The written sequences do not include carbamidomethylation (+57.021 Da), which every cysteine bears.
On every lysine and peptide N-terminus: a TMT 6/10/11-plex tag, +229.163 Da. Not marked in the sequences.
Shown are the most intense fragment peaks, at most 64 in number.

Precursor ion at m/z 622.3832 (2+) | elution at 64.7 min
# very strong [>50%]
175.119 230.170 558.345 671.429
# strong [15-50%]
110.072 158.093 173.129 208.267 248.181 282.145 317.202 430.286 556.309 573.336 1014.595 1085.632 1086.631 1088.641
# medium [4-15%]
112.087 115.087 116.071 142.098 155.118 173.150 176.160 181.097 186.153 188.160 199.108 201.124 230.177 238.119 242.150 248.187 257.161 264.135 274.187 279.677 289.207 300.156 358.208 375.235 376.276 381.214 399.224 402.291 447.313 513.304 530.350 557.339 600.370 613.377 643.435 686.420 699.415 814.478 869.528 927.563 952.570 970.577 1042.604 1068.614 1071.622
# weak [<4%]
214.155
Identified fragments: y1+ +R = 175.12 | y2+ +V = 274.19 | y3+ +T = 375.24 | y5+ +PT = 573.34 | y6+ +L = 686.42 | y7+ +Q = 814.48 | y8+ +I = 927.56 | b1+ +S = 317.20 | b2+ +I = 430.29 | b3+ +Q = 558.35 | b4+ +L = 671.43 | b6+ +PT = 869.53 | b7+ +T = 970.58 | y1-NH3+ = 158.09 | y2-NH3+ = 257.16 | y3-NH3+ = 358.21 | y5-NH3+ = 556.31 | b7-H2O+ = 952.57 | a1+ = 289.21 | a2+ = 402.29 | a3+ = 530.35 | a4+ = 643.44 | prec-H2O++ = 613.38 | int(TV-CO) = 173.13 | int(PT-H2O) = 181.10 | int(PT) = 199.11 | int(TV) = 201.12 | int(IQ-CO) = 214.16 | int(IQ) = 242.15 | int(PTT-H2O) = 282.15 | int(PTT) = 300.16 | int(PTTV) = 399.22 | imm(R-NH3) = 112.09 | cleaved tag = 230.17
Candidate sequences:
1. SIQLPTTVR	almost certain, 99%
Mods: only the fixed ones
Precursor mass error: +1.6 ppm
Bond coverage: 7 of 8
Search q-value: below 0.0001
Protein: Aminopeptidase N (ANPEP, P15144)
Organism: Homo sapiens
Measured neutral mass: 1242.752 Da
Order not fixed by the main ion series: P5-T6

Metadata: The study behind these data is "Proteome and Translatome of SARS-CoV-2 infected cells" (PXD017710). Species sampled: Homo sapiens. Sample conditions: run type: fraction series; material: cells; fraction: 6. Proteins were digested with trypsin. The measurements used Q Exactive HF as the mass spectrometer and HCD for fragmentation.